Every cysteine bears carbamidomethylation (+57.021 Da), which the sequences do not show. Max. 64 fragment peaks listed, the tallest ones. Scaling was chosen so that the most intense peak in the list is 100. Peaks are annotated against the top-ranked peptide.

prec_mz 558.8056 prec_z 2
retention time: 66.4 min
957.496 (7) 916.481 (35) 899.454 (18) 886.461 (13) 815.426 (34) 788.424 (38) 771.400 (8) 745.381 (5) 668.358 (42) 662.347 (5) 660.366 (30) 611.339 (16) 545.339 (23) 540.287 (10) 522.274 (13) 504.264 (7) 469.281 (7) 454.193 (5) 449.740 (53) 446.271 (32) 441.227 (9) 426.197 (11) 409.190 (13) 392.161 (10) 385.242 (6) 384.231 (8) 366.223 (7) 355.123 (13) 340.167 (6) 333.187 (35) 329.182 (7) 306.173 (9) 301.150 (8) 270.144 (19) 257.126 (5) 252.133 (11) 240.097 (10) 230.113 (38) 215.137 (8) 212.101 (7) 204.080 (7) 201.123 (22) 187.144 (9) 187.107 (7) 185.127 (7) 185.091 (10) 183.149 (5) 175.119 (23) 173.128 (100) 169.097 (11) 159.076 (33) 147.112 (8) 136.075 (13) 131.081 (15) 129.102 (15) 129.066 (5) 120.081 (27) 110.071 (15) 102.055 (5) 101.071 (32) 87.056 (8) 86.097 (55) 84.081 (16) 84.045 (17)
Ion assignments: imm. Q-NH3 84.045 | imm. L/I 86.097 | imm. Q 101.071 | int GT-CO 131.081 | int GT 159.076 | a(2) 173.128 | y(1) 175.119 | b(2) 201.123 | int QQ 257.126 | b(3) 329.182 | y(3) 333.187 | y(4) 446.271 | y(8)-H2O++ 449.740 | y(5) 545.339 | y(6) 660.366 | y(7)-NH3 771.400 | y(7) 788.424 | y(8)-NH3 899.454 | y(8) 916.481
Peptide candidates:
1. SIQQDVLGTR | 0.99
Modifications: none
Chemical formula: C46H81N15O17
Error: +2.8 ppm
Matched intensity: 52%
Backbone bonds with an ion: 7 of 9
Protein's organism: Mus musculus
Measured neutral mass: 1115.597 Da
Residues whose order the peaks leave open: S1-I2, G8-T9

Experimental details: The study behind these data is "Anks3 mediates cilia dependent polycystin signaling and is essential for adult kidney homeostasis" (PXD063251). The origin of the sample is Mus musculus. The study asks how Anks3 mediates cilia-dependent polycystin signaling in the kidney. Anks3 was immunoprecipitated from primary kidney cell cultures of an inducible Pkd1 conditional mouse line, with (Pkd1 knockout) or without (wild type) in vitro doxycycline induction, three mice each. The Anks3 interactors and phosphorylation changes were compared by label-free proteomics. The sample: strain: Pkd1 flox/flox; Pax8rtTA; TetOCre; material: primary kidney cell culture; extract: anti-Anks3 immunoprecipitate, 75 kDa gel band. Digestion protease: trypsin. Which instrument? Q Exactive Plus.